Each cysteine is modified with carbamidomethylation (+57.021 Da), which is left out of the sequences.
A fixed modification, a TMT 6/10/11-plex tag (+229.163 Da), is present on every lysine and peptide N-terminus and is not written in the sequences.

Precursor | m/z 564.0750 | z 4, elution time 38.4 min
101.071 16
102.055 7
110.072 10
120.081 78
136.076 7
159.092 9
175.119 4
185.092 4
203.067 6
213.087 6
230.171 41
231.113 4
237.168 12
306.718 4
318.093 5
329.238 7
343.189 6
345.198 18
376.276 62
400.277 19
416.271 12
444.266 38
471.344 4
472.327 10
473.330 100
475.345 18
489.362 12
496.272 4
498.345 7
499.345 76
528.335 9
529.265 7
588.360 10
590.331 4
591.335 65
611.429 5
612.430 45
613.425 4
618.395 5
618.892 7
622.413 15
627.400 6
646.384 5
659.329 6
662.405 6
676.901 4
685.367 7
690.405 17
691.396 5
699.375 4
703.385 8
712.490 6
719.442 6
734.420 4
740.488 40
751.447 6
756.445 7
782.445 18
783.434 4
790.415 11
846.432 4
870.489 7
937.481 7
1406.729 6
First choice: DVFVPDDKQEFVK
Estimated probability: 99%
Molecular formula: C96[13C]12H168N19[15N]3O29; Mass error: +2.1 ppm; Share of listed intensity explained: 43%; Backbone bonds with an ion: 8 of 12; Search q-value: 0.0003; Precursor neutral mass: 2252.271 Da; Order taken from the database: P5-D7, K8-E10
Peak labels: 101.07 -> Imm-Q; 102.06 -> Imm-E; 120.08 -> Imm-F; 230.17 -> whole tag; 345.20 -> b_1+; 376.28 -> y_1+; 416.27 -> a_2+; 444.27 -> b_2+; 475.35 -> y_2+; 591.34 -> b_3+; 618.89 -> y_6++; 622.41 -> y_3+; 662.41 -> a_4+; 690.41 -> b_4+; 782.45 -> y_9++

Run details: Material from Homo sapiens was analysed. Sample details: run type: fraction series; material: synovial tissue; mixed groups: rheumatoid arthritis pools and osteoarthritis pools; extract: high pH reversed-phase peptide fraction. Protease: trypsin. Instrument: Q Exactive; fragmentation: HCD.